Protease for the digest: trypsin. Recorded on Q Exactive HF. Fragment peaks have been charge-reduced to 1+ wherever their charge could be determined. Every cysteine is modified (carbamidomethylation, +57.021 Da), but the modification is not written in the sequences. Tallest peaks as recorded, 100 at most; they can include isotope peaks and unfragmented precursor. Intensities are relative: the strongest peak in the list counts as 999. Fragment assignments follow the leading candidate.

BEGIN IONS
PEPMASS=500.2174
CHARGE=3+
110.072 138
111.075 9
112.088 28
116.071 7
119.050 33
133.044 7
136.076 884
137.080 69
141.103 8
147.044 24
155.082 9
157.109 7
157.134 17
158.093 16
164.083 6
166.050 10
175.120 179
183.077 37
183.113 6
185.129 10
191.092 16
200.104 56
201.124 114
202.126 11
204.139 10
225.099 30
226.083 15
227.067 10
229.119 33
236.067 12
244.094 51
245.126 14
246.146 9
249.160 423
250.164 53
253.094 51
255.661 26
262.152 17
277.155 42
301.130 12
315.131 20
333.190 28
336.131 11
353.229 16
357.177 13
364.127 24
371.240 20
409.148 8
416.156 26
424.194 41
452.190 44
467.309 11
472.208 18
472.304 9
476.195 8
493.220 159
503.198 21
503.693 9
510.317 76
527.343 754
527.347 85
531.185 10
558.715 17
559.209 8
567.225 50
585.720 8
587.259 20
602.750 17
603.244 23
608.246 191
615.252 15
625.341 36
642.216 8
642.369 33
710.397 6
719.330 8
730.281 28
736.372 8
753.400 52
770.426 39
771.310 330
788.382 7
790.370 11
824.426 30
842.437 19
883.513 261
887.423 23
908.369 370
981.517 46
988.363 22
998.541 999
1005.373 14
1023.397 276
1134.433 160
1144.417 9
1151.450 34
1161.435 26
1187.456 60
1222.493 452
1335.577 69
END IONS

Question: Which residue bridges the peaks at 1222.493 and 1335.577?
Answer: A residue mass of 113.084, that of leucine or isoleucine (L/I), matches the observed gap of 113.084.

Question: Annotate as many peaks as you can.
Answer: y1 +R 175.120 | y2 +S 262.152 | y3 +A 333.190 | y4 +C 493.220 | y5 +D 608.246 | y6 +Y 771.310 | y7 +H 908.369 | y8 +D 1023.397 | y9 +Q 1151.450 | y10 +A 1222.493 | y11 +I 1335.577 | b2 +YI 277.155 | y1-H2O 157.109 | y1-NH3 158.093 | y2-NH3 245.126 | y4-NH3 476.195 | y8-H2O²⁺ 503.198 | y8-NH3²⁺ 503.693 | y9-NH3 1134.433 | y9-H2O²⁺ 567.225 | y10-H2O²⁺ 602.750 | a2 249.160 | internal-IA-CO 157.134 | internal-IA 185.129 | internal-AQ 200.104 | internal-DH-CO 225.099 | internal-QD 244.094 | internal-DH 253.094 | internal-HY 301.130 | internal-AQD 315.131 | internal-DHY 416.156 | internal-AQDH 452.190 | internal-DHYD 531.185 | immonium H 110.072 | immonium R-NH3 112.088 | immonium C(cam) 133.044 | immonium Y 136.076 | immonium H isotope 111.075 | immonium Y isotope 137.080 | a2 isotope 250.164

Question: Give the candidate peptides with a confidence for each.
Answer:
* YIAQDHYDCASR | 99%